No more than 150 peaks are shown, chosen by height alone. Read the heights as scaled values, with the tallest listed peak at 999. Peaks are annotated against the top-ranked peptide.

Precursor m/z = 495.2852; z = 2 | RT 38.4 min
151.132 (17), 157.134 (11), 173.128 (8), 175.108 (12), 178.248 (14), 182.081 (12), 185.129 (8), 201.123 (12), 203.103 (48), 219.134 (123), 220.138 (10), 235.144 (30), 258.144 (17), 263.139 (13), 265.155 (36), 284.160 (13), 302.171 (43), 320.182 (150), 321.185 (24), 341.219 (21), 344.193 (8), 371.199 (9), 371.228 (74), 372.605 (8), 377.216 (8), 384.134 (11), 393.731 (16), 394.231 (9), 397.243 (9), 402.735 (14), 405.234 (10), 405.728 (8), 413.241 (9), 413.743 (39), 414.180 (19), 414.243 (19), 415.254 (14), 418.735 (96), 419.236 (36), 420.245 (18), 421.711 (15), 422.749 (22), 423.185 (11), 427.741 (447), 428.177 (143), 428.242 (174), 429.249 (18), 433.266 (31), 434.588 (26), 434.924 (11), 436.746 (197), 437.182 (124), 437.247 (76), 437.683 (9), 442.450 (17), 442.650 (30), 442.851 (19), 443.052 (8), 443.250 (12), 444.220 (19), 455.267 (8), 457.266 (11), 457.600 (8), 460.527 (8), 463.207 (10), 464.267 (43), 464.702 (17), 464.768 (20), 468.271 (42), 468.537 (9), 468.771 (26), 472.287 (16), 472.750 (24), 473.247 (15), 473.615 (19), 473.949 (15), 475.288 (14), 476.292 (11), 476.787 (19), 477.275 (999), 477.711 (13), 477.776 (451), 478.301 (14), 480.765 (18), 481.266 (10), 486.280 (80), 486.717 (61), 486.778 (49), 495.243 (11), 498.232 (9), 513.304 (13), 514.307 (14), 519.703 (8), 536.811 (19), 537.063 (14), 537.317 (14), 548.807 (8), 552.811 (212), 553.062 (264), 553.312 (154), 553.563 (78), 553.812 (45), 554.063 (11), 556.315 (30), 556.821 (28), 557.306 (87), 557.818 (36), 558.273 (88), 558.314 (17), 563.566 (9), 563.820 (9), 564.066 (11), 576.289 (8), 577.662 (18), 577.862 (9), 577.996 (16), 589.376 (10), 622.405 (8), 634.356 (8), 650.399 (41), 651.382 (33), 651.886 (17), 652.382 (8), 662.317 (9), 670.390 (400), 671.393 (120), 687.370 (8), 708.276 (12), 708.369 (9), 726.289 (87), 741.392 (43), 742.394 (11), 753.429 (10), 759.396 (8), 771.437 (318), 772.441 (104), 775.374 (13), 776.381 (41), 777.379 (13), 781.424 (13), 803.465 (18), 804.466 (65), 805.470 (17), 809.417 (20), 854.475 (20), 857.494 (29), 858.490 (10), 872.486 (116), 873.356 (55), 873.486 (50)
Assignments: 201.123 y(2)-H2O, 219.134 y(2), 220.138 y(2) iso1, 302.171 y(3)-H2O, 320.182 y(3), 321.185 y(3) iso1, 377.216 b(7)-H2O^2+, 415.254 y(4)-H2O, 427.741 b(8)-H2O^2+, 428.242 b(8)-H2O^2+ iso1, 433.266 y(4), 436.746 b(8)^2+, 437.247 b(8)^2+ iso1, 443.250 int(SELL), 444.220 b(4), 457.266 int(ELLT), 486.280 prec-H2O^2+, 486.778 prec-H2O^2+ iso1, 557.306 b(5), 558.314 b(5) iso1, 670.390 b(6), 671.393 b(6) iso1, 753.429 b(7)-H2O, 771.437 b(7), 772.441 b(7) iso1, 854.475 b(8)-H2O, 872.486 b(8), 873.486 b(8) iso1
Peptide candidates:
1. ARSELLTTV | very high, 99%
PTMs: none | Elemental formula: C42H76N12O15 | Calculated mass: 988.5553 Da | Precursor mass error: +0.5 ppm | Intensity explained: 36% | Backbone bonds with an ion: 5 of 8 | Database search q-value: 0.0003 | Neutral mass: 988.556 Da | Stretches of unproven order: A1-E4

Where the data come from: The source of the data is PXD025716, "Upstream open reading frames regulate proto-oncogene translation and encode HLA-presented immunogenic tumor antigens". organism=Homo sapiens. The sample: material: CD34-enriched hematopoietic progenitor cells from mobilized blood; clinical group: benign (no hematological malignancy); extract: HLA class I peptides (W6/32 immunoaffinity); method: nano-LC-MS/MS, Orbitrap Fusion Lumos, CID, positive. Digestion: none; peptides measured without protease treatment. Fragmentation was carried out by CID.